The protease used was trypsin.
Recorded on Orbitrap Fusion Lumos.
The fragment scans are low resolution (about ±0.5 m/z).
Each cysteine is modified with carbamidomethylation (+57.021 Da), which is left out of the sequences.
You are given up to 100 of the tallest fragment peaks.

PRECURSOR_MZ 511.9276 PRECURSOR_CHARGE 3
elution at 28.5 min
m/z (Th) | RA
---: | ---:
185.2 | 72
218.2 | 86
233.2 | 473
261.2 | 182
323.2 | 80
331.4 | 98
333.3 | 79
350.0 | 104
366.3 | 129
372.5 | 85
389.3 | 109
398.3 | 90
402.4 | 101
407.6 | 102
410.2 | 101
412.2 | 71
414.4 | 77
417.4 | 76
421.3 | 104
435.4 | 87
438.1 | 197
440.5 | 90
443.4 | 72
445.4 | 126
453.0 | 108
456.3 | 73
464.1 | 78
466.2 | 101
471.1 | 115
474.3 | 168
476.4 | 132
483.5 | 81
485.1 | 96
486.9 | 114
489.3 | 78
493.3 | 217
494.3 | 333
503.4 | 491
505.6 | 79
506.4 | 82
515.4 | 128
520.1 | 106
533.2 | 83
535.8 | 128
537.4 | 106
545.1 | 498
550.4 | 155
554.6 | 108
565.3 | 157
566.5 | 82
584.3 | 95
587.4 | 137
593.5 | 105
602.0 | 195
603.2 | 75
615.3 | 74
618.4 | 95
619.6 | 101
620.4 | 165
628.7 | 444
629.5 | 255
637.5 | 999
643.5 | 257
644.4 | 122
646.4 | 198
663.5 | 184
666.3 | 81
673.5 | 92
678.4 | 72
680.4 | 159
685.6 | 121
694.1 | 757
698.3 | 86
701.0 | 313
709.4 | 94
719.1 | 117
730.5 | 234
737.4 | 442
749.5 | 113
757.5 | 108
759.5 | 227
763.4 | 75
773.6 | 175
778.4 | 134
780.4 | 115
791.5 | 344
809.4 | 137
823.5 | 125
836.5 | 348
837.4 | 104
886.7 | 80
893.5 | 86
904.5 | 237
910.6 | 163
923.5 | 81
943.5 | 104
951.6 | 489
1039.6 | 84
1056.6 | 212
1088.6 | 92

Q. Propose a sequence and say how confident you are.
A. FLANHDVGDAYLAK
Confidence: confident

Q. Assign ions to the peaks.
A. 218.2 [y2], 331.4 [y3], 494.3 [y4], 680.4 [y6], 737.4 [y7], 836.5 [y8], 951.6 [y9], 1088.6 [y10], 545.1 [y10²⁺], 602.0 [y11²⁺], 637.5 [y12²⁺], 694.1 [y13²⁺], 261.2 [b2], 233.2 [a2], 565.3 [y5 or b5-H2O], 837.4 [y8+i]

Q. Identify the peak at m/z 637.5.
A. For m/z 637.5, the assignment is y12²⁺: the last 12 residues (ANHDVGDAYLAK), charge 2+.

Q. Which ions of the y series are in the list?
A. y2, y3, y4, y6, y7, y8, y9, y10, y11, y12 and y13.

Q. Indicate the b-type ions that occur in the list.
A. b2.

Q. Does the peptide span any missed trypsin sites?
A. No site was missed.